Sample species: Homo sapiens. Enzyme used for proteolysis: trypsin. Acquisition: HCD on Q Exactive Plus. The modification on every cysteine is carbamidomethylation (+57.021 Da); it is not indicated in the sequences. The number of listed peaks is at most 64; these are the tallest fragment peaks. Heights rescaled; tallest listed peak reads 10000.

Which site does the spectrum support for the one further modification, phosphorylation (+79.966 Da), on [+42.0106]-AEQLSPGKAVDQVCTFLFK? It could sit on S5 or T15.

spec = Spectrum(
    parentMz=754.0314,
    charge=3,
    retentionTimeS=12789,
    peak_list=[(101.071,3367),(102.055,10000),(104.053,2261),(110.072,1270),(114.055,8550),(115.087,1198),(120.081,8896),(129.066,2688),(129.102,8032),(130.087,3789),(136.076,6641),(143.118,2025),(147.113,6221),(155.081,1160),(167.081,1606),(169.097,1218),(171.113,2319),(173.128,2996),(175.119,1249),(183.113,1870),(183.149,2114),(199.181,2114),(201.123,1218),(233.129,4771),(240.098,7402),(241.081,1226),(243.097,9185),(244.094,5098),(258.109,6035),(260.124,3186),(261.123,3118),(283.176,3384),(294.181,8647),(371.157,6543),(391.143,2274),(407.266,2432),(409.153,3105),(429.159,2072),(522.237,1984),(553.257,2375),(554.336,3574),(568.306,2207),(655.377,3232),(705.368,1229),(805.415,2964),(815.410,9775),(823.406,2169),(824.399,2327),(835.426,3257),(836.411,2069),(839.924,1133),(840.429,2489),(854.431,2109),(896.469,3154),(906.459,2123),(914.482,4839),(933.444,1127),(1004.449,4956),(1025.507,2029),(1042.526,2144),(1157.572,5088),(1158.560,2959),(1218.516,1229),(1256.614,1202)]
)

S5 accounts for y6 at 815.410, b9 at 1004.449 and y9 at 1157.572, which T15 cannot do. The site is S5, and the peptide is written [+42.0106]-AEQLS[+79.9663]PGKAVDQVCTFLFK.

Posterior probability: 99%
What each peak is: {"147.113": "y1", "294.181": "y2", "407.266": "y3", "554.336": "y4", "655.377": "y5", "815.410": "y6", "914.482": "y7", "1042.526": "y8", "1157.572": "y9", "1256.614": "y10", "805.415": "y14++", "114.055": "b1", "243.097": "b2", "371.157": "b3", "1004.449": "b9", "1218.516": "b11", "129.102": "y1-H2O", "130.087": "y1-NH3", "896.469": "y7-H2O", "1025.507": "y8-NH3", "839.924": "y15-H3PO4++", "553.257": "b5-H3PO4", "835.426": "b8-H3PO4", "906.459": "b9-H3PO4", "143.118": "int. AV-CO", "155.081": "int. PG", "171.113": "int. AV", "240.098": "int. EQ-H2O", "244.094": "int. DQ", "258.109": "int. EQ", "283.176": "int. PGK", "391.143": "int. CTF-H2O", "409.153": "int. CTF", "522.237": "int. CTFL", "568.306": "int. PGKAVD", "101.071": "immonium Q", "102.055": "immonium E", "120.081": "immonium F"}